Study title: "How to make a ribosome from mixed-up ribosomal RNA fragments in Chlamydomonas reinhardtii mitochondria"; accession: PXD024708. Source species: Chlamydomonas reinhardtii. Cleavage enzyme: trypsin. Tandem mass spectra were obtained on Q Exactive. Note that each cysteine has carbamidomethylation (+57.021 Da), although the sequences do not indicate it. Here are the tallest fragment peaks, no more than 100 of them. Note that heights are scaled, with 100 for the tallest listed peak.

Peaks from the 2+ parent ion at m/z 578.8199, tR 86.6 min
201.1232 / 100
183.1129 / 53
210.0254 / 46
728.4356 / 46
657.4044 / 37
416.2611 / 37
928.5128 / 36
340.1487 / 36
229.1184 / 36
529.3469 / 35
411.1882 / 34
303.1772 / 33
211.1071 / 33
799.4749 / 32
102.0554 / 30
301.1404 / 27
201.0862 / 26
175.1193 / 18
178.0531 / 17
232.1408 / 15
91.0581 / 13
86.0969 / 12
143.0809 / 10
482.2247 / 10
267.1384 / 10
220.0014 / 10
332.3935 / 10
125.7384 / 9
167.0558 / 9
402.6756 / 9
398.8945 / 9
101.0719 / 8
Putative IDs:
#1 EVEAAQLLAGR - high, 99%
Molecular formula: C49H85N15O17
Calculated mass: 1155.6248 Da
Precursor mass error: +0.4 ppm
Intensity explained: 74%
Backbone bonds with an ion: 9 of 10
Protein: Small ribosomal subunit protein bS18c (CHLRE_09g388282v5, A0A2K3DDW6)
Neutral mass: 1155.625 Da
Residues the ladder does not order: E1-V2
Fragment annotation:
86.0969	L/I immonium
101.0719	Q immonium
102.0554	a1
143.0809	internal AA
175.1193	y1
201.0862	internal EA
201.1232	a2
211.1071	b2-H2O
229.1184	b2
232.1408	y2
303.1772	y3
340.1487	b3-H2O
411.1882	b4-H2O
416.2611	y4
482.2247	b5-H2O
529.3469	y5
657.4044	y6
728.4356	y7
799.4749	y8
928.5128	y9